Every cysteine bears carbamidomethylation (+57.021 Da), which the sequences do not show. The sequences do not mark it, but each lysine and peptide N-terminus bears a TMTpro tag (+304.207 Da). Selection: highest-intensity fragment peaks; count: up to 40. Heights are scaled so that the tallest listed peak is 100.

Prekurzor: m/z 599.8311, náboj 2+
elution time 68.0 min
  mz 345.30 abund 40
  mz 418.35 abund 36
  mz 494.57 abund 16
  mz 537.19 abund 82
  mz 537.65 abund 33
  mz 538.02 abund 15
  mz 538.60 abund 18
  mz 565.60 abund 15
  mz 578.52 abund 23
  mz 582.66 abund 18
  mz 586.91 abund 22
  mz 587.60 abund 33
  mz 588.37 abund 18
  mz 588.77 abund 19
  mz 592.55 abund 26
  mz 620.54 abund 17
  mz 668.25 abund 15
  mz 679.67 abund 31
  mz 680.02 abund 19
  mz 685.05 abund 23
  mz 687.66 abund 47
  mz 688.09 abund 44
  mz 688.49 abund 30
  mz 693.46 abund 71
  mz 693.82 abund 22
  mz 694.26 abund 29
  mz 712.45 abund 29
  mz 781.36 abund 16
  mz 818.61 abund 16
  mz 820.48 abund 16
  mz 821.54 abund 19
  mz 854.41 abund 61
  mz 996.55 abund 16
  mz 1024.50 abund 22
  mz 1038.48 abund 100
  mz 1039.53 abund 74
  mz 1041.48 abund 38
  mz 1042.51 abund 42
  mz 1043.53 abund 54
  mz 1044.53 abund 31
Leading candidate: LCFEGLR, probable, 85%
Mods: only the fixed ones
Formula: C47[13C]7H88N12[15N]2O14S
Theoretical neutral mass: 1197.6501 Da
Error: -2.0 ppm
Explained intensity: 17%
Bonds covered: 4 of 6
From protein: Plectin (PLEC, Q15149)
Protein positions: 3109-3115
Organism: Homo sapiens
Precursor neutral mass: 1197.648 Da
Peak assignments: 345.30 is y(3) | 418.35 is b(1) | 578.52 is b(2) | 781.36 is y(6) | 854.41 is b(4) | 996.55 is a(6) | 1024.50 is b(6)

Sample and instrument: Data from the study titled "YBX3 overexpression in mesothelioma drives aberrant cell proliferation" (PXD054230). The biological material was derived from Homo sapiens. Sample conditions: material: cultured cells; mixed conditions: mesothelioma patient-derived cell lines 7T, 8T, 13T and healthy primary control cells. Peptides were generated by digestion with trypsin. The mass spectrometer used was Orbitrap Fusion Lumos, with CID as the fragmentation method. Fragments were measured at unit resolution, so match them within 0.5 m/z.